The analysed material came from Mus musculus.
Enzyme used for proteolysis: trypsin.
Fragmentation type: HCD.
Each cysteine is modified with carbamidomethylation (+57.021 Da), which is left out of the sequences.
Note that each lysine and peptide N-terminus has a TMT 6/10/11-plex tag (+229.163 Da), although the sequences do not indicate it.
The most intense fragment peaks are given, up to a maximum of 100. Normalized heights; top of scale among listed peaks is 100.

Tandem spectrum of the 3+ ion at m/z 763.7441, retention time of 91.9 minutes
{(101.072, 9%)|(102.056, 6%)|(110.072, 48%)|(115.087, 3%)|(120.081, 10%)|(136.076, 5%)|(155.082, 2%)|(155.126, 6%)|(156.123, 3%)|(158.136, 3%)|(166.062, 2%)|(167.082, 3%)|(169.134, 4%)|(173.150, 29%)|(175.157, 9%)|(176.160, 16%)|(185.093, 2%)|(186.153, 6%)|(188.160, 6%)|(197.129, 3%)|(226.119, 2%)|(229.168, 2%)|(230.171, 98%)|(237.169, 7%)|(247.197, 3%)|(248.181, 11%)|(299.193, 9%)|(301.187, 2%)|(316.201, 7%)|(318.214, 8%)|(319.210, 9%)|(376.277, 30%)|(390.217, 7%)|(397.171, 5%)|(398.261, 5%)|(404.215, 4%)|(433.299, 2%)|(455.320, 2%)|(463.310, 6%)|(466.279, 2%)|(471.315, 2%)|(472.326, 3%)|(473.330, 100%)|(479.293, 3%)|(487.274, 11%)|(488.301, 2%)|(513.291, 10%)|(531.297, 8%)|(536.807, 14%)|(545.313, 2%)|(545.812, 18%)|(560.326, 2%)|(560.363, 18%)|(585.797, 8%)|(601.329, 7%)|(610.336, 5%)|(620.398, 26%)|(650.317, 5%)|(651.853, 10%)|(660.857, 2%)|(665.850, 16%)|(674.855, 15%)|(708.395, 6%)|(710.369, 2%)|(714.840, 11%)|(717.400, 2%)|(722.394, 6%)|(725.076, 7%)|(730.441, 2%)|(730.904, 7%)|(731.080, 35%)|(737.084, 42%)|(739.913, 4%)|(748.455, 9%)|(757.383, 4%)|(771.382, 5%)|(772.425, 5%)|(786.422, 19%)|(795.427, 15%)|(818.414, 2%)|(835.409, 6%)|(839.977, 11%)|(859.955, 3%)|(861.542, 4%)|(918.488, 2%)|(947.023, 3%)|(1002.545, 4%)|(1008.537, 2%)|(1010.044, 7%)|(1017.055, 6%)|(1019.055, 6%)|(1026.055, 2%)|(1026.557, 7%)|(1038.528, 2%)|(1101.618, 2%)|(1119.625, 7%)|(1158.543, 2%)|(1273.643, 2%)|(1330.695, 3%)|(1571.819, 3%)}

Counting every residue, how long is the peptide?
The peptide has 13 residues.

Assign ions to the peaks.
376.277 [y1] | 473.330 [y2] | 237.169 [y2^2] | 620.398 [y3] | 748.455 [y4] | 861.542 [y5] | 1119.625 [y7] | 839.977 [y10^2] | 947.023 [y12^2] | 397.171 [b1] | 585.797 [b6^2] | 650.317 [b7^2] | 714.840 [b8^2] | 771.382 [b9^2] | 835.409 [b10^2] | 455.320 [y2-18] | 1101.618 [y7-18] | 398.261 [b2-98] | 513.291 [b3-98] | 1038.528 [b5-17] | 479.293 [b5-98^2] | 536.807 [b6-98^2] | 601.329 [b7-98^2] | 1330.695 [b8-98] | 665.850 [b8-98^2] | 722.394 [b9-98^2] | 786.422 [b10-98^2] | 859.955 [b11-98^2] | 731.080 [p-98^3] | 560.326 [internal DKS] | 101.072 [Imm-Q] | 102.056 [Imm-E] | 120.081 [Imm-F] | 230.171 [whole tag]

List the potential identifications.
1. S[+79.9663]VDKSDEELQFPK (prob. 99%)

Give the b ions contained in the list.
b1, b6, b7, b8, b9 and b10.